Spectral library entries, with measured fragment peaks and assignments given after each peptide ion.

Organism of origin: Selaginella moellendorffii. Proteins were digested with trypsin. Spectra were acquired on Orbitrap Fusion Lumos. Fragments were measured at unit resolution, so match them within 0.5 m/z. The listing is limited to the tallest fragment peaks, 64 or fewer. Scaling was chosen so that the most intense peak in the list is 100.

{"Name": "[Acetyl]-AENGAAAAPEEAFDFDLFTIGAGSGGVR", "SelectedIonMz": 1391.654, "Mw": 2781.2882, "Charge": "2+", "ions": [[485.33, 7, "b5"], [532.43, 8, "y6"], [556.34, 16, "b6"], [627.42, 25, "b7"], [628.46, 6, "b7+i"], [660.48, 100, "y8"], [661.53, 26, "y8+i"], [698.47, 28, "b8"], [773.72, 16, "y9"], [874.66, 63, "y10"], [875.73, 16, "y10+i"], [1021.79, 31, "y11"], [1022.80, 11, "y11+i"], [1087.73, 12], [1124.70, 9, "b12"], [1134.96, 16, "y12"], [1135.87, 9, "y12+i"], [1150.21, 6], [1211.80, 9], [1212.79, 8], [1214.19, 12], [1249.88, 23, "y13"], [1250.98, 13, "y13+i"], [1271.50, 14], [1272.75, 9], [1283.68, 14], [1317.48, 7], [1332.45, 8], [1335.69, 24], [1338.96, 7], [1340.14, 7], [1343.93, 6], [1350.81, 10], [1352.19, 8], [1361.49, 6], [1364.53, 6], [1367.57, 9], [1370.91, 7], [1373.26, 7], [1374.13, 14], [1463.18, 10], [1499.73, 6], [1501.29, 6], [1502.30, 7], [1512.08, 28, "y15"], [1513.08, 22, "y15+i"], [1515.88, 7, "b15-H2O"], [1534.02, 12, "b15"], [1535.01, 6, "b15+i"], [1593.90, 10], [1610.18, 6], [1646.09, 7], [1650.46, 6], [1659.15, 16, "y16"], [1660.12, 9, "y16+i"], [1695.37, 13], [1696.23, 7], [1730.32, 7, "y17"], [1762.00, 18, "b17"], [1763.11, 9, "b17+i"], [1908.26, 10], [1909.14, 39, "b18"], [1910.14, 24, "b18+i"], [1911.18, 7]]}
Estimated confidence: 99%